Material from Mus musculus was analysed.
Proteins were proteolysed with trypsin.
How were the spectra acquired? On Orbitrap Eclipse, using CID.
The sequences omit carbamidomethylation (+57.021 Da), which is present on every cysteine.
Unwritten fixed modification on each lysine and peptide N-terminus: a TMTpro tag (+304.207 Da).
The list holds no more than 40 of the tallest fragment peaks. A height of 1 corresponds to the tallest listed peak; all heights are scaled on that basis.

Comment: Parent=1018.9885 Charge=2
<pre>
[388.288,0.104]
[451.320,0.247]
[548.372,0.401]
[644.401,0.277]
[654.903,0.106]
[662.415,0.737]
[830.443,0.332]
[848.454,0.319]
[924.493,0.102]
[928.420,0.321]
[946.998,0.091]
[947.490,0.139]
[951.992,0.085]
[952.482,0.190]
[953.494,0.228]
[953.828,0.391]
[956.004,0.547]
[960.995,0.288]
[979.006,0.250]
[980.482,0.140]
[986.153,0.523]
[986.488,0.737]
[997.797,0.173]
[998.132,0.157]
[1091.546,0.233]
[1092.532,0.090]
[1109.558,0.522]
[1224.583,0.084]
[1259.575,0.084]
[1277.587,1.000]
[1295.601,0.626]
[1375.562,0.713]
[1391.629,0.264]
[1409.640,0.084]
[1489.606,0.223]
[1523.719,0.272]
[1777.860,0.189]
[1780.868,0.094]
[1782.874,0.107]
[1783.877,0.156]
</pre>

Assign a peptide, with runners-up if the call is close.
RNS[Phospho]ADCATDNPK 0.99

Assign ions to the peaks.
1277.59: b9-H3PO4 | 662.42: y3 | 1375.56: b9 | 1109.56: y7 | 548.37: y2 | 830.44: b5-H3PO4 | 928.42: b5 | 644.40: y3-H2O | 1391.63: b10-H3PO4 | 451.32: y1 | 1091.55: y7-H2O | 1489.61: b10 | 1092.53: y7-NH3 | 1224.58: y8

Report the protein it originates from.
Transcriptional regulator ATRX (Atrx, Q61687), residues 689 to 700.

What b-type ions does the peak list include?
b5, b9 and b10.

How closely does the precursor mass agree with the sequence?
The calculated m/z equals 1018.9895; accordingly, the error equals -0.9 ppm.